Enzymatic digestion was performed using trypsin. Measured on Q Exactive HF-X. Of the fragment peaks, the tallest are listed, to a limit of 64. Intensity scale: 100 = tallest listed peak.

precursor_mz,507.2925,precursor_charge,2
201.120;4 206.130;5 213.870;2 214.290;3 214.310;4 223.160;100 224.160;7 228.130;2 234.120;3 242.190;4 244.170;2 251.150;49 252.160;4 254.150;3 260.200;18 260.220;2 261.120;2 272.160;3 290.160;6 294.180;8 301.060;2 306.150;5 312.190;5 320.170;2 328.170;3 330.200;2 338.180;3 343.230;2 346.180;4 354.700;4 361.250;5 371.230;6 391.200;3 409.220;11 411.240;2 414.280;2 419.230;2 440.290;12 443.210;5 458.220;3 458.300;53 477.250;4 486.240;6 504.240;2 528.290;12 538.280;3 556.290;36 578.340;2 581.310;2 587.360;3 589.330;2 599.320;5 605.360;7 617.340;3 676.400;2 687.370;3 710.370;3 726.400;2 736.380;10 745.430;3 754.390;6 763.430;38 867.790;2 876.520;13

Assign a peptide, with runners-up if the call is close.
#1 HISAFPTLK (99%)

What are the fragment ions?
b2 251.150
internal ISA-H2O 254.150
y2 260.200
internal ISA 272.160
y5-H2O 2+ 294.180
internal PTL 312.190
b3-H2O 320.170
b3 338.180
y3-H2O 343.230
y3 361.250
b4 409.220
internal ISAF 419.230
y4-H2O 440.290
y4 458.300
a5 528.290
b5-H2O 538.280
b5 556.290
y5-H2O 587.360
y5 605.360
y6 676.400
b7-H2O 736.380
y7-H2O 745.430
b7 754.390
y7 763.430
y8 876.520